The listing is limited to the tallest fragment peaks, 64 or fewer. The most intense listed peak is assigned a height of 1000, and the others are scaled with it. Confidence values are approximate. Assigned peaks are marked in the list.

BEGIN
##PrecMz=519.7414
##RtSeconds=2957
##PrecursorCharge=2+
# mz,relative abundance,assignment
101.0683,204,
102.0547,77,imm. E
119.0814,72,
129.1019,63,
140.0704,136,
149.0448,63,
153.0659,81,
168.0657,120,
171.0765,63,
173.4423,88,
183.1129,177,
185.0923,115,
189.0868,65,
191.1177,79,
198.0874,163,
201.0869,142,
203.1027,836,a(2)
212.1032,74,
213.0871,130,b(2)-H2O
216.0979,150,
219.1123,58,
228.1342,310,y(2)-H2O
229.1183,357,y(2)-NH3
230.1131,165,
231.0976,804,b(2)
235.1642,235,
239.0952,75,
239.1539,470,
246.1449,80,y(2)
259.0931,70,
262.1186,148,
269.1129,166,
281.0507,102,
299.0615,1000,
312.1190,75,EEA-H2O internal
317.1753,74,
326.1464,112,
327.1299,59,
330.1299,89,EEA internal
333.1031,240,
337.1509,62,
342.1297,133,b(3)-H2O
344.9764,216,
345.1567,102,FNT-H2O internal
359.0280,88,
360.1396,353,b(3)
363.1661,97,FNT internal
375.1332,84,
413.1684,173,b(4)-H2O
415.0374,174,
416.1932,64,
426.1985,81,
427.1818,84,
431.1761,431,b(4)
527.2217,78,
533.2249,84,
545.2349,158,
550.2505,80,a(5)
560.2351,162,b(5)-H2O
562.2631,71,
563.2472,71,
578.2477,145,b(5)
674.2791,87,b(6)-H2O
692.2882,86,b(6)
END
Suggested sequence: TEEAFNTQV (very strong)
Modified residues: none | Mass error: +1.6 ppm | Matched intensity: 43% | Backbone bonds with an ion: 6 of 8 | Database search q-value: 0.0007

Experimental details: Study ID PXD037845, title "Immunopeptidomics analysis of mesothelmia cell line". The biological material was derived from Homo sapiens. Enzyme field: none; sample not digested. Acquisition was done on Orbitrap Fusion.